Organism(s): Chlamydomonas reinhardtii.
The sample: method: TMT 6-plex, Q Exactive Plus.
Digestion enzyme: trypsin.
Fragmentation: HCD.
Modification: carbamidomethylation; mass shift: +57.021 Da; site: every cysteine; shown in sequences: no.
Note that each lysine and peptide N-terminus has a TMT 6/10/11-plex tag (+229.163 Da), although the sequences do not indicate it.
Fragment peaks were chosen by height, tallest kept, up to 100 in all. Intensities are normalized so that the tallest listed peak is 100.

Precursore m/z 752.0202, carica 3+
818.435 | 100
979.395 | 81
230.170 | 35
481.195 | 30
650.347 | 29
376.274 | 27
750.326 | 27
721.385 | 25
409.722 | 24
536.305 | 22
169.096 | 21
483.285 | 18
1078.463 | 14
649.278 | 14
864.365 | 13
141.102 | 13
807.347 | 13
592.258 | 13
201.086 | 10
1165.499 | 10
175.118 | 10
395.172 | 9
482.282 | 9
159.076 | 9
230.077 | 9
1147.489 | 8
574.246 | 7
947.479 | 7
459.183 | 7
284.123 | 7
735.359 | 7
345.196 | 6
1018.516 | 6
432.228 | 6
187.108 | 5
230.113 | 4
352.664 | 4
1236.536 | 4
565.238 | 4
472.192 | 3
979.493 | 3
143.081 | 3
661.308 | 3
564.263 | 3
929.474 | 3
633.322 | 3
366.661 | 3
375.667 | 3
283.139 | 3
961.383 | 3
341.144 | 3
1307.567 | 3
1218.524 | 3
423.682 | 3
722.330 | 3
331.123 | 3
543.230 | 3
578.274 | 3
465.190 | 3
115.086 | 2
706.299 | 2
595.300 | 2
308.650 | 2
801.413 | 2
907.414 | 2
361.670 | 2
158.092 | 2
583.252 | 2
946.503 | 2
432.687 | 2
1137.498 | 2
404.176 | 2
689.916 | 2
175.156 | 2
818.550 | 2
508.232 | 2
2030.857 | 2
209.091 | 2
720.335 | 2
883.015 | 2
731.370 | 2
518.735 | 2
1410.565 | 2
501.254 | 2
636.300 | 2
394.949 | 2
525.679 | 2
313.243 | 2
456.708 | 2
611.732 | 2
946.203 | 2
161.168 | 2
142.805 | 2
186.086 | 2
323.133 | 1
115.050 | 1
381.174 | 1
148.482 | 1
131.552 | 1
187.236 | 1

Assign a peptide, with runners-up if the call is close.
* DSCGTGGDVSAAEPANCK, probability 99%

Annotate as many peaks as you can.
y1 at 376.274, y2 at 536.305, y3 at 650.347, y4 at 721.385, y5 at 818.435, y5^2+ at 409.722, y6 at 947.479, y7 at 1018.516, b1 at 345.196, b2 at 432.228, b3 at 592.258, b4 at 649.278, b5 at 750.326, b6 at 807.347, b7 at 864.365, b8 at 979.395, b9 at 1078.463, b10 at 1165.499, b11 at 1236.536, b12 at 1307.567, y3-17 at 633.322, y5-17 at 801.413, y6-18 at 929.474, b3-18 at 574.246, b8-18 at 961.383, b10-18 at 1147.489, b11-18 at 1218.524, a3 at 564.263, a5 at 722.330, a10 at 1137.498, int. GG at 115.050, int. AA-28 at 115.086, int. PA-28 at 141.102, int. AA at 143.081, int. AN-28 at 158.092, int. GT at 159.076, int. PA at 169.096, int. AN at 186.086, int. VS at 187.108, int. AE at 201.086, int. GGD at 230.077, int. SAA at 230.113, int. PAN at 283.139, int. TGGD at 331.123, intact tag at 230.170

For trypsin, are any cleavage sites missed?
No site was missed.

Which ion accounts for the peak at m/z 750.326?
Ion b5 is the peak at m/z 750.326: the first 5 residues (DSCGT), charge 1+.

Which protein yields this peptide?
Uncharacterized protein (CHLRE_11g479550v5, A0A2K3D8K9), residues 32 to 49.

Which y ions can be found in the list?
y1, y2, y3, y4, y5, y6 and y7.